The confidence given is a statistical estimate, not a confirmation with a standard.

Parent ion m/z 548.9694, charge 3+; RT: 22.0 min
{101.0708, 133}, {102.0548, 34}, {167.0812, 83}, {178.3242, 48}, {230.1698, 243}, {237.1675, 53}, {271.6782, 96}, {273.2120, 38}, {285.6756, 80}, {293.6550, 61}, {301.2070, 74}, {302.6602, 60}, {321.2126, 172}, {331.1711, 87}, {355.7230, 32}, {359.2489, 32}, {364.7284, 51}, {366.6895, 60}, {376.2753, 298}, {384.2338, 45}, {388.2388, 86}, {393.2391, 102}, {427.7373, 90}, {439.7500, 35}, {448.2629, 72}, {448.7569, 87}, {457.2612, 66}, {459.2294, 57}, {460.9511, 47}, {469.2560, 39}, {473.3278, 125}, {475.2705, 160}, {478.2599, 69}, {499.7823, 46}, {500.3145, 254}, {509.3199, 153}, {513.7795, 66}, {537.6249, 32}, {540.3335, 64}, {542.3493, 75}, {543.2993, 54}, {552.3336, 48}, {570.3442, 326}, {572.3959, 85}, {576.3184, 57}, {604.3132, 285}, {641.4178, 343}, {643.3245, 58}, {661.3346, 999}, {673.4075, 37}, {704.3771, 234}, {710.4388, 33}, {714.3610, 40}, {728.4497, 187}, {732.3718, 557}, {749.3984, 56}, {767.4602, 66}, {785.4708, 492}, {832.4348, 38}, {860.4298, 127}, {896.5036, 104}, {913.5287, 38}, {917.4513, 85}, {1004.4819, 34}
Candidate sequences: {"(+229.16)-ASSEGAQGSVS(-18.01)PK(+229.16)": 0.90}
PTMs: a TMT 6/10/11-plex tag on the N-terminus, dehydration on S11 and a TMT 6/10/11-plex tag on K13
Molecular formula: C64[13C]8H119N17[15N]2O24
Error: -1.3 ppm
Explained intensity: 75%
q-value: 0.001
Protein: LIM domain-binding protein 3 (Ldb3, Q9JKS4)
Position in protein: 169-181
Taxon: Mus musculus
Stretches of unproven order: none
Annotated peaks:
661.3346,b5
732.3718,b6
785.4708,y6
641.4178,y4
376.2753,y1
604.3132,b4
230.1698,cleaved tag
704.3771,a6
728.4497,y5
321.2126,y4²⁺
475.2705,b3
101.0708,Q immonium
860.4298,b7
473.3278,y2
896.5036,y7-NH3
393.2391,y6²⁺
271.6782,y3²⁺
448.7569,y7-NH3²⁺
388.2388,b2
917.4513,b8
167.0812,internal S(-18.01)P
542.3493,y3
301.2070,b1
448.2629,y7-H2O²⁺
767.4602,y6-H2O
643.3245,b5-H2O
576.3184,a4
543.2993,prec-NH3³⁺
237.1675,y2²⁺
364.7284,y5²⁺
384.2338,y6-H2O²⁺
714.3610,b6-H2O
832.4348,a7
273.2120,a1
913.5287,y7
1004.4819,b9
102.0548,E immonium
710.4388,y5-H2O
355.7230,y5-H2O²⁺
359.2489,y1-NH3

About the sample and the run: Derived from Mus musculus. Sample conditions: strain: C57BL/6J; material: quadriceps muscle; extract: TiO2 phosphopeptide enrichment (acetyl-lysine flow-through); sex: female; mixed groups: young, aged, aged + Corylin, pooled reference. The digesting enzyme was trypsin. Data were collected on Orbitrap Fusion Lumos.